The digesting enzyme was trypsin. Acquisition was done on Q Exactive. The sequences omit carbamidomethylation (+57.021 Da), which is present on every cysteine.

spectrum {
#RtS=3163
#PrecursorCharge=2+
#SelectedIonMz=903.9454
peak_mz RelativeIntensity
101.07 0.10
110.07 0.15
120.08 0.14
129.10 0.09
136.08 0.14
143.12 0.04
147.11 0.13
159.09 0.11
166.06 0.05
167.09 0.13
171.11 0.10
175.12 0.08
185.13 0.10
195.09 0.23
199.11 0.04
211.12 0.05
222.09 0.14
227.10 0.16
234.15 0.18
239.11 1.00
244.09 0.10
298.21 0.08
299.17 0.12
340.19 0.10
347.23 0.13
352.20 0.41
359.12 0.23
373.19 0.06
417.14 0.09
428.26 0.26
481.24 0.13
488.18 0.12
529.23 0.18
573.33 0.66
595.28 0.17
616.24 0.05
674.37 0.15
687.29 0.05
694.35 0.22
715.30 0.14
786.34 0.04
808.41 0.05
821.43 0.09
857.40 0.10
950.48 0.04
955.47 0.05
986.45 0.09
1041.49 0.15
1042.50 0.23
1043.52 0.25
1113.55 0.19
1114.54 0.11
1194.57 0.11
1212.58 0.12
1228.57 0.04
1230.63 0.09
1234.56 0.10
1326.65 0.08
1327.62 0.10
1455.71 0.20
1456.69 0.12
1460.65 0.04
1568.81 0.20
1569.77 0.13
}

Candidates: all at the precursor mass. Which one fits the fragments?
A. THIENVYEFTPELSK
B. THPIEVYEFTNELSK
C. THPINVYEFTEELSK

A, sequence THIENVYEFTPELSK.

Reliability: 0.99
Identified fragments: imm H at 110.07, imm F at 120.08, y1-H2O at 129.10, imm Y at 136.08, y1 at 147.11, int. TP-CO at 171.11, int. TP at 199.11, a2 at 211.12, int. PE at 227.10, y2 at 234.15, b2 at 239.11, int. EN at 244.09, int. PEL at 340.19, y3 at 347.23, b3 at 352.20, b4 at 481.24, y5 at 573.33, b5 at 595.28, y6 at 674.37, b6 at 694.35, y7 at 821.43, b7 at 857.40, y8 at 950.48, b8 at 986.45, y9 at 1113.55, b10 at 1234.56, y11 at 1326.65, y12 at 1455.71, b12 at 1460.65, y13 at 1568.81